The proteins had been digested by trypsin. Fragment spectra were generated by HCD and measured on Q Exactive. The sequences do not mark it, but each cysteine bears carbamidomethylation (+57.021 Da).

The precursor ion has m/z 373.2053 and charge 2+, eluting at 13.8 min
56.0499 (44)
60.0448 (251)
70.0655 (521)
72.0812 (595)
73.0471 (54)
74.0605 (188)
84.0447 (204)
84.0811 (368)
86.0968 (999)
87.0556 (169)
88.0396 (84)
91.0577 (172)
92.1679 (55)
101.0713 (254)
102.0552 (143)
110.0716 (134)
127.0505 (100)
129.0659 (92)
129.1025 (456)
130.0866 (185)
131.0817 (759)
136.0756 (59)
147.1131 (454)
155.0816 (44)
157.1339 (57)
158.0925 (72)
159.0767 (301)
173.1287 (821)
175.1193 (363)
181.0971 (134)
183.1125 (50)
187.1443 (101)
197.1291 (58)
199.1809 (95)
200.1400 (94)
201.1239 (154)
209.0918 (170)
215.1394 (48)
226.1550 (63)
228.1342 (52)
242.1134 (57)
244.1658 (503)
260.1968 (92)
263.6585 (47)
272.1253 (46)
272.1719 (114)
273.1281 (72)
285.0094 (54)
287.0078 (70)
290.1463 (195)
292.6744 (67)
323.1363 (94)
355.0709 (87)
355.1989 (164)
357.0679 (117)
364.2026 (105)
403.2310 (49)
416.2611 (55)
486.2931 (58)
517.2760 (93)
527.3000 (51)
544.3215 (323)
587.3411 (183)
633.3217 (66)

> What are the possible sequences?
SATIEPK [highly likely]

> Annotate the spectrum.
y(1): 147.1131
y(2): 244.1658
y(4): 486.2931
y(5): 587.3411
b(2): 159.0767
y(1)-H2O: 129.1025
y(1)-NH3: 130.0866
y(2)-H2O: 226.1550
b(3)-H2O: 242.1134
b(4)-H2O: 355.1989
a(1): 60.0448
a(2): 131.0817
precursor-H2O++: 364.2026
immonium P: 70.0655
immonium T: 74.0605
immonium E-H2O: 84.0447
immonium K-NH3: 84.0811
immonium L/I: 86.0968
immonium E: 102.0552

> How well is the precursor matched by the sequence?
Calculated m/z 373.2082 implies an error of -7.7 ppm.

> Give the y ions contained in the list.
y1, y2, y4 and y5.

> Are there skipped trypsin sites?
No missed sites.